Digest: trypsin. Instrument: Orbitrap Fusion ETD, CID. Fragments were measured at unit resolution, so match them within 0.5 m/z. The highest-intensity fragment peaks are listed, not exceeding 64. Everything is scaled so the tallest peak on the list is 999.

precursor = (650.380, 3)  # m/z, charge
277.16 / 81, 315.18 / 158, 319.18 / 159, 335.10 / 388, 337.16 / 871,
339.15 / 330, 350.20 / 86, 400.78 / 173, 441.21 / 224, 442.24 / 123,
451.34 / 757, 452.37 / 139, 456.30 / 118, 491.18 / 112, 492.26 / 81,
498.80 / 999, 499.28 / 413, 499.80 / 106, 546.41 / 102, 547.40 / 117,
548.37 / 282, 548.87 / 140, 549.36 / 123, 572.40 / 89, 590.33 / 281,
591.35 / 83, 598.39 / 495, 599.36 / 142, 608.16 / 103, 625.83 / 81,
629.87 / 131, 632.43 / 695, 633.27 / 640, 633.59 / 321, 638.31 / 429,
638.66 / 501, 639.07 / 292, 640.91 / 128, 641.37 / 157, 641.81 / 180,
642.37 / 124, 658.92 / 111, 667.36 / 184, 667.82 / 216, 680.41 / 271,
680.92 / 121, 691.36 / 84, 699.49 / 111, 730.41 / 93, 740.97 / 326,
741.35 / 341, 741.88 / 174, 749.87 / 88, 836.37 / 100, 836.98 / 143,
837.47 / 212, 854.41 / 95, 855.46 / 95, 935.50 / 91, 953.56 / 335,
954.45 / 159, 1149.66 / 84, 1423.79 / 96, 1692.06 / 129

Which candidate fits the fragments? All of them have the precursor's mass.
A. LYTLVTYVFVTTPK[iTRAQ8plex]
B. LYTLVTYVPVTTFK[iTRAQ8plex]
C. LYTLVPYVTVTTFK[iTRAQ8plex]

Best fit: B

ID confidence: near certain, 99%
Marked peaks:
  451.34 y1
  598.39 y2
  699.49 y3
  400.78 y4^2
  498.80 y6^2
  548.37 y7^2
  629.87 y8^2
  680.41 y9^2
  730.41 y10^2
  837.47 y12^2
  277.16 b2
  491.18 b4
  590.33 b5
  691.36 b6
  854.41 b7
  953.56 b8
  1149.66 b10
  625.83 b11^2
  749.87 b13^2
  572.40 b5-18
  935.50 b8-18
  667.36 b12-18^2
  740.97 b13-18^2
  350.20 a3 or y3^2
  452.37 y1 iso1
  591.35 b5 iso1
  599.36 y2 iso1
  954.45 b8 iso1